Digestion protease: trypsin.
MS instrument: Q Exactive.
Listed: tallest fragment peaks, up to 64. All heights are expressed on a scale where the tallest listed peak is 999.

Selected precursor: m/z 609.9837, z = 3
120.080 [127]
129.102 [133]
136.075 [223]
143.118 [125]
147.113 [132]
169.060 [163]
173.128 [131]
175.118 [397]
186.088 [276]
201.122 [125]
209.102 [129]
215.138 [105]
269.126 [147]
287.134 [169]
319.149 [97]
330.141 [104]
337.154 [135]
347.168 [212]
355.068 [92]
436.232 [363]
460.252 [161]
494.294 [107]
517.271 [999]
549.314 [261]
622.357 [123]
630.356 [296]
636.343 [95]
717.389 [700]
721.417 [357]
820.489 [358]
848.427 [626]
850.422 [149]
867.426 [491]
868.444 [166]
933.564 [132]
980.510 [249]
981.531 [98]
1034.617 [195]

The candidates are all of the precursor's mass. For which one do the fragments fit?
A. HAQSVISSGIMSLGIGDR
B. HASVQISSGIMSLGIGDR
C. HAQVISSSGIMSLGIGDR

Answer: C
A count of matched b and y ions gives 11 for A, 11 for B and 13 for C.

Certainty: 99%
Annotated peaks: 517.271 is y5; 717.389 is y7; 848.427 is y8; 867.426 is b9; 175.118 is y1; 436.232 is b4; 630.356 is y6; 549.314 is b5; 980.510 is b10; 347.168 is y3; 460.252 is y4; 173.128 is internal-IS-CO; 209.102 is b2; 201.122 is internal-IS; 330.141 is y3-NH3; 319.149 is b3-H2O; 636.343 is b6
Likely co-fragmented peptide: GQTLVVQFTVK, charge 2, m/z 610.35; its peaks: 147.113 is y1; 186.088 is b2; 287.134 is b3; 494.294 is y4; 622.357 is y5; 820.489 is y7; 1034.617 is y9